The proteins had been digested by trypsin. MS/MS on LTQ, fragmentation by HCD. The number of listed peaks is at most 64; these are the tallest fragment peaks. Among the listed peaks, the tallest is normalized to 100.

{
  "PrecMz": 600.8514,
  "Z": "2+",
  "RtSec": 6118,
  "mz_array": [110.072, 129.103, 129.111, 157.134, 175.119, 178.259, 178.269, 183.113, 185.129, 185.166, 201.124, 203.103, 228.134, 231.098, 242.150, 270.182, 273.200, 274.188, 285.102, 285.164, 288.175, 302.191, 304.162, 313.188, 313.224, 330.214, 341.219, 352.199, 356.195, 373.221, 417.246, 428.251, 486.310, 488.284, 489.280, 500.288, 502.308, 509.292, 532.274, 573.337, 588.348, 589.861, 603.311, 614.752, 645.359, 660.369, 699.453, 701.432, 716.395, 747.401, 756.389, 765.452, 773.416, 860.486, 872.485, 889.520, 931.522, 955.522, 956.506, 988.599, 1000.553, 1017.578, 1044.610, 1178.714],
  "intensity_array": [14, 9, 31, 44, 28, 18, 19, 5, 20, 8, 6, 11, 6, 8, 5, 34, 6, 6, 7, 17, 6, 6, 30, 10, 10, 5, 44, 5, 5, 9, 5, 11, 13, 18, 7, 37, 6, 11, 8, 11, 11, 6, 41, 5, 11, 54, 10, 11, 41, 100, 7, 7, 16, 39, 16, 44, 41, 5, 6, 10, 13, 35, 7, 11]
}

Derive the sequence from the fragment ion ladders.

The 2+ precursor at m/z 600.8514 corresponds to a neutral mass of 1199.688 Da.

Beginning at water plus a proton (19.018), read the y ions from the C-terminus:
y1 175.119: +156.101 = R
y3 373.221: +198.102 = a gap that may be P + T (this step gives no order)
y4 486.310: +113.089 = L/I
y5 573.337: +87.027 = S
y6 660.369: +87.032 = S
y7 747.401: +87.032 = S
y8 860.486: +113.085 = L/I
y9 931.522: +71.036 = A
y10 1044.610: +113.088 = L/I
From: last y ion; to: whole peptide (MH+); difference: 156.09 = a gap that may be R, or G + V (this step gives no order)

Stepping through the b ions from the N-terminus, beginning from a proton (1.007):
b ion 270.182: +269.175 = a gap that may be L/I + R (this step gives no order)
b ion 341.219: +71.037 = A

Sequence with mass gaps: (156.09 Da)LALSSSL(198.102 Da)R. Each L may be isoleucine.

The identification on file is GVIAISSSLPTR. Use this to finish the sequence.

Gap 156.09 -> GV (156.090)
Gap 198.102 -> PT (198.100)
Calculated mass 1199.687 Da; observed 1199.688 Da.

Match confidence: almost certain
Peak identities: 747.401 y7, 660.369 y6, 341.219 b4, 931.522 y9, 860.486 y8, 270.182 b3, 175.119 y1, 486.310 y4, 573.337 y5, 313.224 a4, 373.221 y3, 129.103 a2, 1044.610 y10, 356.195 y3-NH3